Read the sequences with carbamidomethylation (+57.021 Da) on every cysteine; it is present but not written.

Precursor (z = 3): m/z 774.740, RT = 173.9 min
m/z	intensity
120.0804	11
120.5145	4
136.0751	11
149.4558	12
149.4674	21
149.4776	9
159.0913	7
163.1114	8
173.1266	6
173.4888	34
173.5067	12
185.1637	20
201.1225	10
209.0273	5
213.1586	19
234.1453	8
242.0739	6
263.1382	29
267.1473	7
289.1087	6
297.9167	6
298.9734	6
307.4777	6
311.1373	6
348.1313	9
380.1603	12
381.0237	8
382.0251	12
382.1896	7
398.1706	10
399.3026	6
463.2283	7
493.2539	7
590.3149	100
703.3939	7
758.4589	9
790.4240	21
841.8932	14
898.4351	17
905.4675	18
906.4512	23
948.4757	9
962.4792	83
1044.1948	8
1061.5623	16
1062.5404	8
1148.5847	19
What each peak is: 234.1453 = y2 +SK | 493.2539 = y5 +GTT | 590.3149 = y6 +P | 703.3939 = y7 +L | 790.4240 = y8 +S | 905.4675 = y9 +N(deam) | 962.4792 = y10 +G | 1061.5623 = y11 +V | 213.1586 = b2 +VL | 906.4512 = b8 | 1148.5847 = b10 +LE | 185.1637 = a2 | 173.1266 = internal SL-CO | 201.1225 = internal SL | 136.0751 = immonium Y
Possible identities:
1) VLTSVDQYLELVGN(deam)SLPGTTSK | 98%
Theoretical neutral mass: 2321.2002 Da; Intensity explained: 53%; Backbone bonds with an ion: 11 of 21; Protein match: Protein Niban 2 (Niban2, Q8R1F1); Protein's organism: Mus musculus; Order not shown by the fragments: V1-L2, T3-Y8, L9-E10, G18-T20, S21-K22

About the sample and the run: The biological material was derived from Mus musculus. Digestion: trypsin. These are HCD spectra acquired on Orbitrap Fusion Lumos.